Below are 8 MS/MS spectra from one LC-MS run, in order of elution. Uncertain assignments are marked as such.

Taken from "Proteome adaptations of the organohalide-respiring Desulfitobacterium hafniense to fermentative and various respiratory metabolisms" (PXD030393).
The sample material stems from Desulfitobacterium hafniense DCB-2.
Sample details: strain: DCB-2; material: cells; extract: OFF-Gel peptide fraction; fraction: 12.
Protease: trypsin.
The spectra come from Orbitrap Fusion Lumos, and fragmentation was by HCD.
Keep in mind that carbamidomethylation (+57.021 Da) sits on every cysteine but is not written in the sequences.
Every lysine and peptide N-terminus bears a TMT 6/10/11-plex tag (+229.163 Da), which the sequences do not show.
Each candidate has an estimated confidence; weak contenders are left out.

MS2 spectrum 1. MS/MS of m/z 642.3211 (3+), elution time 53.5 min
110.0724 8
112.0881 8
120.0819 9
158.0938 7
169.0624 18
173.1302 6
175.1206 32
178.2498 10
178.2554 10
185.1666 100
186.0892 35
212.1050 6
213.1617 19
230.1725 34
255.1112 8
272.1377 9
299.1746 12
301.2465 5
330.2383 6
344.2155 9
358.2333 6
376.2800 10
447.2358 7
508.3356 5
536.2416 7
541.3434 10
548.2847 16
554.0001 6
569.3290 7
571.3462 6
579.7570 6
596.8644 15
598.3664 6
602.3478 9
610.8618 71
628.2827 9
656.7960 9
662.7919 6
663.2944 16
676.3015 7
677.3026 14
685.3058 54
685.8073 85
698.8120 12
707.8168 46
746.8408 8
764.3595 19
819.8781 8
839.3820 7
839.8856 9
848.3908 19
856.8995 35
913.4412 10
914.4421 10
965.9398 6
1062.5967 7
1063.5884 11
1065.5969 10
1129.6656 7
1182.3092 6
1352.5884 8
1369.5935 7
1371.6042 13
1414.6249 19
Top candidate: not identified

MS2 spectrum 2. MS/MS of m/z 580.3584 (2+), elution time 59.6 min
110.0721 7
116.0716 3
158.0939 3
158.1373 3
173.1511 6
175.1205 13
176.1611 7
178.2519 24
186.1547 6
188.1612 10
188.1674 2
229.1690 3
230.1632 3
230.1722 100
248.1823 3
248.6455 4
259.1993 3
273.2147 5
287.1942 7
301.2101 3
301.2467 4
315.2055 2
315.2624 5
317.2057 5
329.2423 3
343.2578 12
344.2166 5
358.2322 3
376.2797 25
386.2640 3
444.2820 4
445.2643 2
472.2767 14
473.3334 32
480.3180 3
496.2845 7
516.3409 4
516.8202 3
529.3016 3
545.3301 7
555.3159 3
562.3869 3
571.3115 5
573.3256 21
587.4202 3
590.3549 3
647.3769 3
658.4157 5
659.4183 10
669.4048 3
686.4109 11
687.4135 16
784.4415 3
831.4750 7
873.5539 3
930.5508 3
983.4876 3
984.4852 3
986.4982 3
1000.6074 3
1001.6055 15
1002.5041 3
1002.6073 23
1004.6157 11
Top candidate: VGGFGHK [65%]
Marked peaks: imm H 110.0721 | intact tag 230.1722 | a1 301.2467 | b1 329.2423 | y1 376.2797 | b2 386.2640 | b4 590.3549 | b5 647.3769 | b6 784.4415 | y6 831.4750

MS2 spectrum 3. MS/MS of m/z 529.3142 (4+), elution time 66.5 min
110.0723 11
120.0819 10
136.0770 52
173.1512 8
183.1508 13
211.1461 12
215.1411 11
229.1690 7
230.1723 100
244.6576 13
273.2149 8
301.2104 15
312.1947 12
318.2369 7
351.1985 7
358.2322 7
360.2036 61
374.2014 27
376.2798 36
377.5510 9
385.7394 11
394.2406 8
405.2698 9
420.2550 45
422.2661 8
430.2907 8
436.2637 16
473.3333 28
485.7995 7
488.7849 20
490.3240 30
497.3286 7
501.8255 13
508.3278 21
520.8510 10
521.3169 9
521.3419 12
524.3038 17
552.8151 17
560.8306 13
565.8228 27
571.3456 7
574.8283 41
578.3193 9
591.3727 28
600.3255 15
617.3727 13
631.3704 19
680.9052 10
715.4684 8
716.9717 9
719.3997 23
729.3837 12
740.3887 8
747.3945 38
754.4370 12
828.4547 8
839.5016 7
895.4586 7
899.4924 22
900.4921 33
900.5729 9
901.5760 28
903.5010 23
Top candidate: AGLRPDHATIVYTNK [99%]
Marked peaks: imm H 110.0723 | imm Y 136.0770 | intact tag 230.1723 | a1 273.2149 | b1 301.2104 | b2 358.2322 | y1 376.2798 | b6^2 420.2550 | b7^2 488.7849 | y2 490.3240 | b8^2 524.3038 | b9-H2O^2 565.8228 | b9^2 574.8283 | y3 591.3727 | b10^2 631.3704 | b11^2 680.9052 | y4 754.4370 | b6 839.5016

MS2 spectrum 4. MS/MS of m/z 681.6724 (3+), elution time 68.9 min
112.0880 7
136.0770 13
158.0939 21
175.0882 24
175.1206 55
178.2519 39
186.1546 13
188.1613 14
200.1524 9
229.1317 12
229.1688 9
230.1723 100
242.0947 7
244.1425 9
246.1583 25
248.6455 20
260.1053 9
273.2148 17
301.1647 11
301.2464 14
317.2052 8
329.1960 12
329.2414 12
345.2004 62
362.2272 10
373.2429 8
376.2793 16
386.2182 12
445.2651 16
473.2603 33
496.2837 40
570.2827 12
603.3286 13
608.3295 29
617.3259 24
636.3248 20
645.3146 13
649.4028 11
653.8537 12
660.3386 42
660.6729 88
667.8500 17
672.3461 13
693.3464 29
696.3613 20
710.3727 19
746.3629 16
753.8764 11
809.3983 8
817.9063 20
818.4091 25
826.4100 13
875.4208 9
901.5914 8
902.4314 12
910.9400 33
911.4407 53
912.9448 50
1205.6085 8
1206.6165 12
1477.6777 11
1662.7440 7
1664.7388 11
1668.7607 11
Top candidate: no confident match

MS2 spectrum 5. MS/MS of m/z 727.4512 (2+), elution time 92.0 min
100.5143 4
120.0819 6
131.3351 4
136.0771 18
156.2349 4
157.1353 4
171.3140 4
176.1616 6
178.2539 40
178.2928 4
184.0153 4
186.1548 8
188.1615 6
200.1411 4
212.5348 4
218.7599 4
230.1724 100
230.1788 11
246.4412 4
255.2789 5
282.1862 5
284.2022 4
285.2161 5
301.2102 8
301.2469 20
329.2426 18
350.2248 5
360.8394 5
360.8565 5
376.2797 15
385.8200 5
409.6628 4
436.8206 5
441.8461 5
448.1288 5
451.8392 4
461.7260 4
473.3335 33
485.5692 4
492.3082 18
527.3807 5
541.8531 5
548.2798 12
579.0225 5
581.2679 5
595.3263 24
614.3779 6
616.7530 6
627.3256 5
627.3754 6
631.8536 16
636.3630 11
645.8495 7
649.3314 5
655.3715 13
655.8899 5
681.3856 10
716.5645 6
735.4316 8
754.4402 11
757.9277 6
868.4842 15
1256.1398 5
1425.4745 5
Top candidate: VYYVNLPK [90%]
Marked peaks: imm Y 136.0771 | intact tag 230.1724 | a1 301.2469 | b1 329.2426 | y1 376.2797 | y2 473.3335 | b2 492.3082 | a3 627.3754 | b3 655.3715 | b4 754.4402 | b5 868.4842

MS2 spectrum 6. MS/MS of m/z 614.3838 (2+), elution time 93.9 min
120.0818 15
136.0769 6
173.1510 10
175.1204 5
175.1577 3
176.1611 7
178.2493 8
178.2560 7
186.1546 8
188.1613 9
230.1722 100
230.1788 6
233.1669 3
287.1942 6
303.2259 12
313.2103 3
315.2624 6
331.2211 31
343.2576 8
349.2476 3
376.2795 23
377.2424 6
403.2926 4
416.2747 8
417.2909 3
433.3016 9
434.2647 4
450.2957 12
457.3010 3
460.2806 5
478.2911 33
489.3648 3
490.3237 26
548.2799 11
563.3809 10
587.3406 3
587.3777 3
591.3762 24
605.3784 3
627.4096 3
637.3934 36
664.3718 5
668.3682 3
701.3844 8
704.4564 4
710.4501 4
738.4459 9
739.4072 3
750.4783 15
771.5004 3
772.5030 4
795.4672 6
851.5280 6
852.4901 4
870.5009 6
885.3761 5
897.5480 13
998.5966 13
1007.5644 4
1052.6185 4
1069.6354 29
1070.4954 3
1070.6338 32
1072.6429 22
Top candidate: LFFSGAK [30%]; else LFFSAGK [5%]
Marked peaks (best match): imm F 120.0818 | intact tag 230.1722 | a1 315.2624 | b1 343.2576 | y1 376.2795 | b2 490.3237 | y4 591.3762 | precursor-H2O^2 605.3784 | b3 637.3934 | y5 738.4459 | b6 852.4901

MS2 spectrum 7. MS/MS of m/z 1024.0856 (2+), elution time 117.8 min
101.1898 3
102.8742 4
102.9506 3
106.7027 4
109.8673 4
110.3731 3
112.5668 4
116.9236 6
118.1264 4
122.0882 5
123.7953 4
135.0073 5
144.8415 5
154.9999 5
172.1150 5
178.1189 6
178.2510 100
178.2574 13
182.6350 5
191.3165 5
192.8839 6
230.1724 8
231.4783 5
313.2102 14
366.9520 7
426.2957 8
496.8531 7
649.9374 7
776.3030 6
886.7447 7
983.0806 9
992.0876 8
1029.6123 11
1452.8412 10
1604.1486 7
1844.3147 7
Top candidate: no reliable match

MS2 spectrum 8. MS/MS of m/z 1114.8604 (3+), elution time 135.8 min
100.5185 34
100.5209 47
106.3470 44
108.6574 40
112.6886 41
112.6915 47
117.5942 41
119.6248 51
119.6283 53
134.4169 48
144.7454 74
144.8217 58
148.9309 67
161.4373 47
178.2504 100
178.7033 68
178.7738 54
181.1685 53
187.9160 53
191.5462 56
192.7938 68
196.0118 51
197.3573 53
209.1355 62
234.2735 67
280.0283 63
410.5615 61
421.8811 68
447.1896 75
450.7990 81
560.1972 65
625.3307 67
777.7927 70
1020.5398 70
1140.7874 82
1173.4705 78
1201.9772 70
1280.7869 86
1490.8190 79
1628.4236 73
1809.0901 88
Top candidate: unidentified